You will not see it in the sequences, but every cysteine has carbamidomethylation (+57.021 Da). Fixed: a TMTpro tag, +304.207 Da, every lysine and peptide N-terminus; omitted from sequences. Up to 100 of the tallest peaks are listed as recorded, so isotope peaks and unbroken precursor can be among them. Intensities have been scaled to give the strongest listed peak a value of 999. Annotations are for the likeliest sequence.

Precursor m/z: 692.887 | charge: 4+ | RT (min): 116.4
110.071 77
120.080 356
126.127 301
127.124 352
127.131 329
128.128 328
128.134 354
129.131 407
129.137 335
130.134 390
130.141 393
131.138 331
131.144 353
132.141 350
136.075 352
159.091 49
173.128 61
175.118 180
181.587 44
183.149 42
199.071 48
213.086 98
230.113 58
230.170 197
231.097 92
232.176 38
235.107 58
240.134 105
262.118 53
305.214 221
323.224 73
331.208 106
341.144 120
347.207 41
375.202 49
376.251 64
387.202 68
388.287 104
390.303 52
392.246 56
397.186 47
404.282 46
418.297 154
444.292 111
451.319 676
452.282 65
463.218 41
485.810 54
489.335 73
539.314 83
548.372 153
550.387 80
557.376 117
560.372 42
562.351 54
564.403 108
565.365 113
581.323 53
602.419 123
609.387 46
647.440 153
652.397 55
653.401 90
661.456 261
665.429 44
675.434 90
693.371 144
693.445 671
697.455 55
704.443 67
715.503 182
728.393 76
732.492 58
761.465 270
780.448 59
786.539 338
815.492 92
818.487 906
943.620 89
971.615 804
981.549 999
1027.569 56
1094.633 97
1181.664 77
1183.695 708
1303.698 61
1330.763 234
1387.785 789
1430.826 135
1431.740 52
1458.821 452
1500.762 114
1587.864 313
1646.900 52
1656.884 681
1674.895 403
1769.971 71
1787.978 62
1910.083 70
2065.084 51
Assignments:
  175.118 y1 +R
  331.208 y3 +GV
  444.292 y4 +L
  557.376 y5 +L
  704.443 y6 +F
  761.465 y7 +G
  818.487 y8 +G
  981.549 y9 +Y
  1094.633 y10 +I
  1181.664 y11 +S
  392.246 b1 +S
  539.314 b2 +F
  971.615 b3 +K
  1183.695 b5 +PD
  1330.763 b6 +F
  1387.785 b7 +G
  1458.821 b8 +A
  1587.864 b9 +E
  1674.895 b10 +S
  1787.978 b11 +I
  2065.084 b14 +YGG
  1656.884 b10-H2O
  1769.971 b11-H2O
  943.620 a3
  1430.826 a8
  1646.900 a10
  213.086 int. PD
  262.118 int. GGF
  375.202 int. GGFL
  120.080 F immonium
  136.075 Y immonium
  305.214 whole tag
  126.127 tag reporter
  127.124 tag reporter
  127.131 tag reporter
  128.128 tag reporter
  128.134 tag reporter
  129.131 tag reporter
  129.137 tag reporter
  130.134 tag reporter
  130.141 tag reporter
  131.138 tag reporter
  131.144 tag reporter
  132.141 tag reporter
Candidate: SFKPDFGAESIYGGFLLGVR
P(correct): 0.99
Close rivals: none found
PTMs: only the fixed ones | Formula: C118[13C]14H200N26[15N]4O34 | Calculated monoisotopic mass: 2767.5194 Da | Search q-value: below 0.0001

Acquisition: Sample organism: Mus musculus. The sample: material: chondrocytes; extract: total protein (unenriched); fraction: 09. Protease: trypsin. Instrument for these spectra: Orbitrap Fusion Lumos.